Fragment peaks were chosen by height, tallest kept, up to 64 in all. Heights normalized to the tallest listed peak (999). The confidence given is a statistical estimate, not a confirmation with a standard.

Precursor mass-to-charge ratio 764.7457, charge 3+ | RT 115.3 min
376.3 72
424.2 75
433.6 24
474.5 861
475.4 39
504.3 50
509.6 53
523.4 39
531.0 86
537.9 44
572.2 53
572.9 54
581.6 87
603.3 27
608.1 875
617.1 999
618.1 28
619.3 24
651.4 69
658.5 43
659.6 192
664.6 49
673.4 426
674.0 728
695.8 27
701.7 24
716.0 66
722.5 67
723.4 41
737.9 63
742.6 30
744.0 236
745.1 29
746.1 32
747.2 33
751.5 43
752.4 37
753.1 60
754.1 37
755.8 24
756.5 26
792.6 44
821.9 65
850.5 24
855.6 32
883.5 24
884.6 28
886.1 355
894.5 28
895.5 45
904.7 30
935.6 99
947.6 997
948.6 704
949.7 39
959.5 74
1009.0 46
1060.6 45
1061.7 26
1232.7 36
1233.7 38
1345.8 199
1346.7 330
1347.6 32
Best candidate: [+229.1629]-HFLDFQGSAIPQAM[+15.9949]QK[+229.1629]
Confidence in the match: 99%
Alternative assignments: none
Mods: a TMT 6/10/11-plex tag on the N-terminus, oxidation on M14 and a TMT 6/10/11-plex tag on K16; Intensity explained: 66%; Cleavages seen: 9 of 15; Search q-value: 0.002; Protein's organism: Homo sapiens; Order not shown by the fragments: H1-D4, F5-S8
Fragment ions: 376.3 y(1), 474.5 y(6)²⁺, 504.3 y(2), 531.0 y(7)²⁺, 581.6 b(8)²⁺, 608.1 b(9)-H2O²⁺, 617.1 b(9)²⁺, 651.4 y(3), 673.4 b(10)²⁺, 722.5 y(4), 723.4 y(4) 13C, 742.6 b(4), 850.5 y(5), 886.1 b(14)-H2O²⁺, 947.6 y(6), 948.6 y(6) 13C, 1060.6 y(7), 1061.7 y(7) 13C, 1232.7 b(9), 1345.8 b(10)

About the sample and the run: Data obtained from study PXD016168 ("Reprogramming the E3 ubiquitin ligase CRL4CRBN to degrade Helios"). Species: Homo sapiens. Sample details: run type: fraction series; strain: Jurkat; material: cells; health: T-cell acute lymphoblastic leukemia cell line; time: 4 hours; tmt channels: vehicle (DMSO) x3, ALV1 1 µM, ALV2 1 µM; fraction: 12. Enzyme: trypsin. The instrument was Orbitrap Fusion Lumos, and the fragmentation method was CID. The fragment scans are low resolution (about ±0.5 m/z).